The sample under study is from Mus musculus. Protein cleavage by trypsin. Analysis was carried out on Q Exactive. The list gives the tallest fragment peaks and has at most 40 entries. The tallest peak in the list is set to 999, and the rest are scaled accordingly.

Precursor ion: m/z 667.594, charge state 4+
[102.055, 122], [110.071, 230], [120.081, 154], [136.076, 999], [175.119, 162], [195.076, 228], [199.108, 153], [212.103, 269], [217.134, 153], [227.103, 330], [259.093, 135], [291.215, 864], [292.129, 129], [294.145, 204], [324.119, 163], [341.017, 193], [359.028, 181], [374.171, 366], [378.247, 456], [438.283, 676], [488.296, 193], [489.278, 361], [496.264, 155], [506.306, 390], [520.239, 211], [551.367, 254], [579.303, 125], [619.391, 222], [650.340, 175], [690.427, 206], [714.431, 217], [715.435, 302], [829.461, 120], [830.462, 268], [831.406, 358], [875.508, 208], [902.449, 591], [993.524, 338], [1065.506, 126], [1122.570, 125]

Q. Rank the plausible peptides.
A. {"[+144.1021]-HVDTAYAYQVEEEIGQAIQSK[+144.1021]": "99%"}

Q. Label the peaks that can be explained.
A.
y(1): 291.215
y(2): 378.247
y(3): 506.306
y(4): 619.391
y(5): 690.427
y(7): 875.508
b(3): 496.264
b(6): 831.406
b(7): 902.449
b(8): 1065.506
y(3)-H2O: 488.296
y(3)-NH3: 489.278
b(4)-H2O: 579.303
b(5)-H2O: 650.340
int(EE): 259.093
int(YQ): 292.129
int(YQVE): 520.239
E immonium: 102.055
H immonium: 110.071
Y immonium: 136.076

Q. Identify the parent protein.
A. Aldo-keto reductase family 1 member C13 (Akr1c13, Q8VC28), residues 48 to 68; it is shared, with other genes numbering 1.